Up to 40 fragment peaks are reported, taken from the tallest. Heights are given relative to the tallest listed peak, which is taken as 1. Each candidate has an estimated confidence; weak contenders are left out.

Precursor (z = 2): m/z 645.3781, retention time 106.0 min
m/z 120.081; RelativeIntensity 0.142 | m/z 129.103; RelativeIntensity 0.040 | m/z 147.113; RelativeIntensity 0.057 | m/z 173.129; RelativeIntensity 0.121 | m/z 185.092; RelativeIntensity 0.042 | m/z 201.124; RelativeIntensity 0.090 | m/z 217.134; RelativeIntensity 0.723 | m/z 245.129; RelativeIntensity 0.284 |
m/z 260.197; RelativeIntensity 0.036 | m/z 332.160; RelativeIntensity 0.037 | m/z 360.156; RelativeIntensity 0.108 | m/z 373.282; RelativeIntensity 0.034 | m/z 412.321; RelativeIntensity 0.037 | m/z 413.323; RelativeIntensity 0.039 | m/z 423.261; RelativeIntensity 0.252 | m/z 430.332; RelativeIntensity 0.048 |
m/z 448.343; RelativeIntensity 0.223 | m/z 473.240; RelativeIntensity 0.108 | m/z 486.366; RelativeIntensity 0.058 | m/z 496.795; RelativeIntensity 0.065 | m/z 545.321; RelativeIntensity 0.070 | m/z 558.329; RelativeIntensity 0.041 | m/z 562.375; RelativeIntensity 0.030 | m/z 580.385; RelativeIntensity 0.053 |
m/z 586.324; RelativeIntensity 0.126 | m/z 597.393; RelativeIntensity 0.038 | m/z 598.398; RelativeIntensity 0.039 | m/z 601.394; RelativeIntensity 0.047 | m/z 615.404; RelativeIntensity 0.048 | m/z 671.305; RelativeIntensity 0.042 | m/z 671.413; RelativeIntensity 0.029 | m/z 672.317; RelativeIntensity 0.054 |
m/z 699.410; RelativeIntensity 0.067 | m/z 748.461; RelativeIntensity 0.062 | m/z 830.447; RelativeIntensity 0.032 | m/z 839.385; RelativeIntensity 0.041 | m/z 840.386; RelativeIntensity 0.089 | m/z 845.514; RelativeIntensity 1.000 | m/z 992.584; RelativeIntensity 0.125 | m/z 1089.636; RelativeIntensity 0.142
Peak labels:
- 147.113: y1
- 260.197: y2
- 373.282: y3
- 486.366: y4
- 601.394: y5
- 748.461: y6
- 845.514: y7
- 423.261: y7++
- 992.584: y8
- 496.795: y8++
- 1089.636: y9
- 545.321: y9++
- 201.124: b2
- 129.103: y1-H2O
- 173.129: a2
- 185.092: internal-SP
- 217.134: internal-PF-CO
- 245.129: internal-PF
- 332.160: internal-SPF
- 360.156: internal-PFD
- 473.240: internal-PFDL
- 586.324: internal-PFDLL
- 699.410: internal-PFDLLL
- 120.081: imm. F
Rank 1: LSPFPFDLLLK
Confidence: 99%
Mods: none
Monoisotopic mass: 1288.7431 Da
Precursor error: -1.1 ppm
Share of listed intensity explained: 81%
Backbone bonds with an ion: 9 of 10
Source protein: 2-oxoglutarate dehydrogenase complex component E1 (OGDH, Q02218)
Location: 933-943
Neutral mass: 1288.742 Da

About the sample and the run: Source species: Homo sapiens. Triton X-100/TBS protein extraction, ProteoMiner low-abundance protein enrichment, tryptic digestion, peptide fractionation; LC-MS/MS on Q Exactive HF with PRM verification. Fragmentation | HCD.